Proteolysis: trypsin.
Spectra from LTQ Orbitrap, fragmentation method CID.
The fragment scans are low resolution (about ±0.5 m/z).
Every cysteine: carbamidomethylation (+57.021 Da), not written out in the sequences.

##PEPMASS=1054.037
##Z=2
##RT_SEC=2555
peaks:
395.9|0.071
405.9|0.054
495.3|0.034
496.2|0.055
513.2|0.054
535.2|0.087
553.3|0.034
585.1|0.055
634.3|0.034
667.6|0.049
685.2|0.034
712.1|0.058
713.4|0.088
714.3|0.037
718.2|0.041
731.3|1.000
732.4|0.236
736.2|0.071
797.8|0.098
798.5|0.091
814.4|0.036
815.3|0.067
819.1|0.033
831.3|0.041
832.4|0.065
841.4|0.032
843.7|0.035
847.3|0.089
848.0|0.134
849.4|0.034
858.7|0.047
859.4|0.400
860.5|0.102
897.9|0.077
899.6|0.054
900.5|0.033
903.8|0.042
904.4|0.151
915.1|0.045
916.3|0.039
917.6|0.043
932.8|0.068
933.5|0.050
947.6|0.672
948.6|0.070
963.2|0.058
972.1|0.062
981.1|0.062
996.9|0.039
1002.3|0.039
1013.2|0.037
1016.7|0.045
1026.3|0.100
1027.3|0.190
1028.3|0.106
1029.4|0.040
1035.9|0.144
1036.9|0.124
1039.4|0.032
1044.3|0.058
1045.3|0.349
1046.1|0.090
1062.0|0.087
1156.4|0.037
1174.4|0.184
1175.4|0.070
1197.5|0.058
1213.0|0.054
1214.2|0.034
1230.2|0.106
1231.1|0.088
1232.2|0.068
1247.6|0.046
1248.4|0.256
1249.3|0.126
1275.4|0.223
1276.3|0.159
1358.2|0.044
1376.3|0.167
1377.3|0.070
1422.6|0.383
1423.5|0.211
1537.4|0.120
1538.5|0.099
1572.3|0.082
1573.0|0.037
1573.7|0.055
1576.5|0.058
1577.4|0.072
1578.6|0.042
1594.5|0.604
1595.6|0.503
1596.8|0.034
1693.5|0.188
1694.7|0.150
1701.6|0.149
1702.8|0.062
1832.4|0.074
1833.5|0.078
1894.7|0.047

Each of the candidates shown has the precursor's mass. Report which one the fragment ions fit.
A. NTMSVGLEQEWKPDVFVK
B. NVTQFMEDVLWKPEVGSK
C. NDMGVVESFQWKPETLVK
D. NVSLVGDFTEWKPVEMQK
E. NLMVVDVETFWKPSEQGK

D - NVSLVGDFTEWKPVEMQK.

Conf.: confident
Annotation:
m/z 405.9: y3
m/z 535.2: y4
m/z 634.3: y5
m/z 731.3: y6
m/z 859.4: y7
m/z 1174.4: y9
m/z 1275.4: y10
m/z 1422.6: y11
m/z 1537.4: y12
m/z 1594.5: y13
m/z 797.8: y13²⁺
m/z 1693.5: y14
m/z 847.3: y14²⁺
m/z 903.8: y15²⁺
m/z 947.6: y16²⁺
m/z 996.9: y17²⁺
m/z 513.2: b5
m/z 685.2: b7
m/z 832.4: b8
m/z 1248.4: b11
m/z 1376.3: b12
m/z 1701.6: b15
m/z 1027.3: y8-H2O
m/z 1156.4: y9-H2O
m/z 1576.5: y13-H2O
m/z 395.9: b4-H2O
m/z 496.2: b5-NH3
m/z 814.4: b8-H2O
m/z 815.3: b8-NH3
m/z 915.1: b9-H2O
m/z 1044.3: b10-H2O
m/z 1230.2: b11-H2O
m/z 732.4: y6+i
m/z 860.5: y7+i
m/z 1028.3: y8-H2O+i
m/z 1175.4: y9+i
m/z 1231.1: b11-H2O+i
m/z 1249.3: b11+i
m/z 1276.3: y10+i
m/z 1377.3: b12+i
m/z 1423.5: y11+i
m/z 1538.5: y12+i
m/z 1595.6: y13+i
m/z 1702.8: b15+i